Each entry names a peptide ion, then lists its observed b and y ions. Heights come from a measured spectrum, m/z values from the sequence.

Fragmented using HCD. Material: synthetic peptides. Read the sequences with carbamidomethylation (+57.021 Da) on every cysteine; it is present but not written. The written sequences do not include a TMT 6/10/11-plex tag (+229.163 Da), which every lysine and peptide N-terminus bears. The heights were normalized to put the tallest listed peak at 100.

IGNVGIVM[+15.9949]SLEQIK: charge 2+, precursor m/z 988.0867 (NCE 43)
343.254 48 b1
376.276 100 y1
400.276 33 b2
489.360 38 y2
514.319 91 b3
613.387 34 b4
617.418 23 y3
653.386 3 y9(2+)
670.409 83 b5
746.461 15 y4
783.493 54 b6
859.545 13 y5
882.561 23 b7
946.577 10 y6
1029.596 11 b8

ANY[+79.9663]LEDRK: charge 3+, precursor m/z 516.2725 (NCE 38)
266.692 92 y2(2+)
301.207 15 b1
324.206 100 y3(2+)
376.276 33 y1
388.727 6 y4(2+)
415.250 34 b2
445.269 4 y5(2+)
532.377 7 y2
566.784 3 y6(2+)
586.271 15 b7(2+)
623.805 12 y7(2+)
658.280 35 b3
771.364 13 b4
900.407 14 b5
1015.434 10 b6

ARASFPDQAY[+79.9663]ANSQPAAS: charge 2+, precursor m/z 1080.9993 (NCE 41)
106.050 4 y1
177.087 13 y2
248.124 10 y3
301.207 9 b1
345.177 64 y4
457.308 30 b2
528.346 9 b3
587.314 85 b9(2+)
615.378 19 b4
708.829 57 b10(2+)
744.348 13 b11(2+)
762.446 43 b5
801.369 25 b12(2+)
844.885 9 b13(2+)
859.499 4 b6
908.914 4 b14(2+)
974.526 100 b7
1102.584 10 b8
1173.621 10 b9
1601.731 1 b12

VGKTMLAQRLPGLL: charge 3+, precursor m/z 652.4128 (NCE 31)
132.102 18 y1
245.186 21 y2
302.207 7 y3
329.239 44 b1
372.263 37 b3(2+)
399.260 100 y4
422.786 44 b4(2+)
488.307 89 b5(2+)
512.344 18 y5
544.849 84 b6(2+)
580.367 58 b7(2+)
644.397 25 b8(2+)
668.445 9 y6
722.447 26 b9(2+)
778.989 30 b10(2+)
796.504 11 y7
814.000 65 y13(2+)
856.026 9 b12(2+)
867.541 30 y8
912.568 16 b13(2+)
980.625 19 y9
1111.666 9 y10
1212.713 7 y11